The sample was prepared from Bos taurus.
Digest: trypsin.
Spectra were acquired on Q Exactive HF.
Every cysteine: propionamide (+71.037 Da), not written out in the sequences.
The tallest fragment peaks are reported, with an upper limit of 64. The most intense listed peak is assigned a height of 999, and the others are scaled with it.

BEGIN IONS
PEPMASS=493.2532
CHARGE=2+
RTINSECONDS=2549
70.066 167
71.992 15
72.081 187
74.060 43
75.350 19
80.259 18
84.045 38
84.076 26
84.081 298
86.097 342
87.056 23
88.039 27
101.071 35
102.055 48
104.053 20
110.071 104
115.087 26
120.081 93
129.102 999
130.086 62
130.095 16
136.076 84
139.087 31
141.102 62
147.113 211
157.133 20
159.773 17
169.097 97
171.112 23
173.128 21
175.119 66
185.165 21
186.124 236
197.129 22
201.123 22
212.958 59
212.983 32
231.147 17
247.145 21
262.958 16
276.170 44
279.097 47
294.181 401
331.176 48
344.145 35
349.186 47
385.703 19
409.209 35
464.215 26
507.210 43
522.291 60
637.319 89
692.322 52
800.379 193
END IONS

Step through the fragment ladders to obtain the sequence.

The precursor ion (m/z 493.2532, charge 2+) has a neutral mass of 984.492 Da.

y ions in order from the C-terminus, measured from water plus a proton (19.018):
y1 147.113: +128.095 = K
y2 294.181: +147.068 = F
y3 409.209: +115.028 = D
y4 522.291: +113.082 = L/I
y5 637.319: +115.028 = D
y6 800.379: +163.060 = Y
Step from the final y ion to the whole peptide (MH+): 185.12 = a gap that fits G + K (order open)

b series from the N-terminal end, starting value H+ (1.007):
b2 186.124: +185.117 = a gap that fits G + K (order open)
b3 349.186: +163.062 = Y
b4 464.215: +115.029 = D
b6 692.322: +228.107 = a gap that fits D + L/I, or E + V, or M + P (order open)
Gap from the last b ion to MH+ - H2O: 275.17 = a gap that fits F + K (order open)

These singly charged ions give only part of the sequence: [185.117 Da]YDLDFK. Leu and Ile weigh the same, so both are written L.

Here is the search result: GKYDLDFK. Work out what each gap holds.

Gap 185.117 -> GK (185.116)
Peptide mass: 984.492 Da (calculated).

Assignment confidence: very high
Annotation: 84.08 [immonium K-NH3]; 86.10 [immonium L/I]; 88.04 [immonium D]; 120.08 [immonium F]; 129.10 [y1-H2O]; 130.09 [y1-NH3]; 136.08 [immonium Y]; 147.11 [y1]; 169.10 [b2-NH3]; 186.12 [b2]; 276.17 [y2-H2O]; 279.10 [internal YD]; 294.18 [y2]; 331.18 [b3-H2O]; 344.15 [internal DLD]; 349.19 [b3]; 409.21 [y3]; 464.22 [b4]; 507.21 [internal YDLD]; 522.29 [y4]; 637.32 [y5]; 692.32 [b6]; 800.38 [y6]